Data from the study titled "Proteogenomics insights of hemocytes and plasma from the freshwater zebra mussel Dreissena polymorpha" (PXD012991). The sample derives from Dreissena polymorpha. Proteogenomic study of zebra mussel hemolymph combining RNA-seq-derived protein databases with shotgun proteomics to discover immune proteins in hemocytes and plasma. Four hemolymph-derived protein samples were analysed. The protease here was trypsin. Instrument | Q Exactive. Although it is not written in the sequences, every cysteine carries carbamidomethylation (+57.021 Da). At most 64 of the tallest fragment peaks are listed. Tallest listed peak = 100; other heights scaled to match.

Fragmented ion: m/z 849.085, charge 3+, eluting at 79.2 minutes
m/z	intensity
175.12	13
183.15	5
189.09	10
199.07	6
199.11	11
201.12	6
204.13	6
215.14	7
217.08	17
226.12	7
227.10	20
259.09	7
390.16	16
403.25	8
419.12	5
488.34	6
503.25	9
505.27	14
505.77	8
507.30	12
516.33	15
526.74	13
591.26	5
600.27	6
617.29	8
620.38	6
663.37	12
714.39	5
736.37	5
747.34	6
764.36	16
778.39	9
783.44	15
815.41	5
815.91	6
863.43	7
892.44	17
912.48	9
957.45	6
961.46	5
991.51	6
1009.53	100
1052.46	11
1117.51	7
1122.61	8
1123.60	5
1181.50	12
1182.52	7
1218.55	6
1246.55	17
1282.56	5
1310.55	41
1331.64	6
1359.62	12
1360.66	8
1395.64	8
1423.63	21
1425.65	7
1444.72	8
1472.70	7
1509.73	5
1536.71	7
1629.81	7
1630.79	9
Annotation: internal-PE-CO (199.11); internal-PE (227.10); internal-EE (259.09); internal-PEY (390.16); b3 (403.25); internal-CEE (419.12); a4 (488.34); internal-IPEY (503.25); y8²⁺ (505.27); y4 (507.30); b4 (516.33); b8²⁺ (526.74); b9²⁺ (591.26); internal-PEYLN (617.29); y5 (620.38); b5 (663.37); b6-CH4SO (714.39); internal-PEYLNF (764.36); b6 (778.39); y6 (783.44); b7 (892.44); y7 (912.48); y8 (1009.53); b8 (1052.46); b9-CH4SO (1117.51); y9 (1122.61); b9 (1181.50); b10-CH4SO (1246.55); a10 (1282.56); b10 (1310.55); a11 (1395.64); b11 (1423.63); b12 (1536.71)
Hits: {"RVFIM(+15.99)DNCEELIPEYLNFVK": "99%"}
Mods: oxidation on M5
Molecular formula: C115H177N27O34S2
Theoretical neutral mass: 2544.2393 Da
Cleavages seen: 14 of 19
From protein: Histidine kinase/HSP90-like ATPase domain-containing protein (DPMN_094843, A0A9D4L5F0)
Residues: 357-376
Taxon: Dreissena polymorpha
Neutral mass: 2544.233 Da
Stretches of unproven order: R1-F3, N17-K20